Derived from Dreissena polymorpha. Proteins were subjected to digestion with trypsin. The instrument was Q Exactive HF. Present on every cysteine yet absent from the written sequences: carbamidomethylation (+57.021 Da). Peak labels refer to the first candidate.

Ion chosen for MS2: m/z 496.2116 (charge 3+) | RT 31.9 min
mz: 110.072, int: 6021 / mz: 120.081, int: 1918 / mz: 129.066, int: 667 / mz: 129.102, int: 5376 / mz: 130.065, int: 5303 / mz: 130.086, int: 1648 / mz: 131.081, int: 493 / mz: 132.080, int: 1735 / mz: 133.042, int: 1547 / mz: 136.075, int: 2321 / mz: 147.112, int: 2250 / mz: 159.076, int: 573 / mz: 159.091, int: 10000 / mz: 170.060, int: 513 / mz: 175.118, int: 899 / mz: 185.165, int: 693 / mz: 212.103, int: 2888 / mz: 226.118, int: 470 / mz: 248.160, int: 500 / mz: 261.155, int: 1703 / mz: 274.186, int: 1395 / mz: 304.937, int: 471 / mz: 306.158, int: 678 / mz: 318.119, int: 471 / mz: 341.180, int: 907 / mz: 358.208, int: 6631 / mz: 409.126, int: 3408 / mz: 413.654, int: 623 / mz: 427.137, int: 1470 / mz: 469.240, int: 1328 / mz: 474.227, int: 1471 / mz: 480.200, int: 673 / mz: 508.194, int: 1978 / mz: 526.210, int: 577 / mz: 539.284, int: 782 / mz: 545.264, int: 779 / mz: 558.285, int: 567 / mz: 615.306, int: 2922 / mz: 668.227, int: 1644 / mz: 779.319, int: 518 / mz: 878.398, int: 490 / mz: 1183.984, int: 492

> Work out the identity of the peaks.
147.112 = y1; 261.155 = y2; 131.081 = y2(2+); 358.208 = y3; 558.285 = y5; 615.306 = y6; 427.137 = b3; 526.210 = b4; 129.102 = y1-18; 130.086 = y1-17; 341.180 = y3-17; 469.240 = y4-18; 409.126 = b3-18; 508.194 = b4-18; 668.227 = b5-18; 129.066 = internal-GA; 212.103 = internal-PN; 110.072 = imm H; 133.042 = imm C(cam); 159.091 = imm W

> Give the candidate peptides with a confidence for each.
ECHVCWGAEPNK
Estimated probability: 99%
Other candidates: -

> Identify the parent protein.
Uncharacterized protein (DPMN_017991, A0A9D4NHY1), residues 65 to 76.

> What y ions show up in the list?
y1, y2, y3, y5 and y6.